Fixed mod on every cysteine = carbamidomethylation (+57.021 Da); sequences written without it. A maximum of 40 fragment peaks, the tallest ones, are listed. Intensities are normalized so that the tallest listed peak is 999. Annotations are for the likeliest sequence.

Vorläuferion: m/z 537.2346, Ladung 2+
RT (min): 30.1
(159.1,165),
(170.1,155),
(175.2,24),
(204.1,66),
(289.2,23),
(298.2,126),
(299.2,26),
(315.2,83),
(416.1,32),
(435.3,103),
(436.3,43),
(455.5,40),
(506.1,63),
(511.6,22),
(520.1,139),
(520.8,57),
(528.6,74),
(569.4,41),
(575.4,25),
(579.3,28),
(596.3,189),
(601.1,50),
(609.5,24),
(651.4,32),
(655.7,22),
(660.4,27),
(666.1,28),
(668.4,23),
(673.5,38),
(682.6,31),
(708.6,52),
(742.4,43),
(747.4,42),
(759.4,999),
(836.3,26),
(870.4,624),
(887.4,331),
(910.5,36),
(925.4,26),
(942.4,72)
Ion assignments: 175.2 is y1; 289.2 is y2; 436.3 is y3; 596.3 is y4; 759.4 is y5; 887.4 is y6; 315.2 is b2; 579.3 is y4-NH3; 742.4 is y5-NH3; 870.4 is y6-NH3; 298.2 is b2-NH3
Suggested sequence: WQYCFNR
Confidence in the match: near certain
Competing matches: none
Formula: C49H64N14O12S
Calculated mass: 1072.4549 Da
Mass error: -0.2 ppm
Matched intensity: 62%
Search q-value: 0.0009
Neutral mass: 1072.455 Da
Order taken from the database: none

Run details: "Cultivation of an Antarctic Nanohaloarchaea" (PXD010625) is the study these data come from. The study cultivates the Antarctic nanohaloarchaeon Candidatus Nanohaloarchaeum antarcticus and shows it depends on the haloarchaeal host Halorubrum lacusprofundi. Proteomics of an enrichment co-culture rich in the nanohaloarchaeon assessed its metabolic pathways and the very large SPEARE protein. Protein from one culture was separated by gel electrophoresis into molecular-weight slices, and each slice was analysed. Recorded for this sample: run type: fraction series; organism: Candidatus Nanohaloarchaeum antarcticus with Halorubrum lacusprofundi (enrichment co-culture); material: cells (whole cell protein extract); extract: SDS-PAGE gel slice, in-gel trypsin digest; fraction: gel slice 95-175 kDa. For digestion, trypsin was used. Data were collected on Orbitrap Fusion Lumos. Fragment tolerance: 0.5 m/z.